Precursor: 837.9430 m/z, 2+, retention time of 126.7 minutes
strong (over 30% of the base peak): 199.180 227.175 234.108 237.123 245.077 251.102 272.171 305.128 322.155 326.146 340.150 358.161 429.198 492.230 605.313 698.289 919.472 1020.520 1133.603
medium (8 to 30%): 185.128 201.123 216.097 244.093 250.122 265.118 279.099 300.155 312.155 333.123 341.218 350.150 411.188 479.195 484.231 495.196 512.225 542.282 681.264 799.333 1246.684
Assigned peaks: 1020.520 y10 | 1133.603 y11 | 358.161 b3 | 429.198 b4 | 919.472 y9 | 245.077 b2 | 492.230 y4 | 199.180 IL-CO internal | 227.175 IL internal | 340.150 b3-H2O | 605.313 y5 | 300.155 DIA internal | 542.282 b5 | 411.188 b4-H2O | 201.123 TV internal | 216.097 TGG internal | 185.128 IA internal | 1246.684 y12
Possible sequences:
  EDIAILTGGTVISEEK (firm)
Share of listed intensity explained: 54% | Bonds covered: 8 of 15 | Source protein: Chaperonin GroEL (groEL, Q8KF02) | Residues: 290-305 | Precursor neutral mass: 1673.871 Da | Specificity: one end was not made by the enzyme

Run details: Source species: Chlorobaculum tepidum TLS. Recorded for this sample: material: whole cell lysate; time: 40 hours post incubation. The protease here was trypsin. The technique used to fragment the peptides was HCD.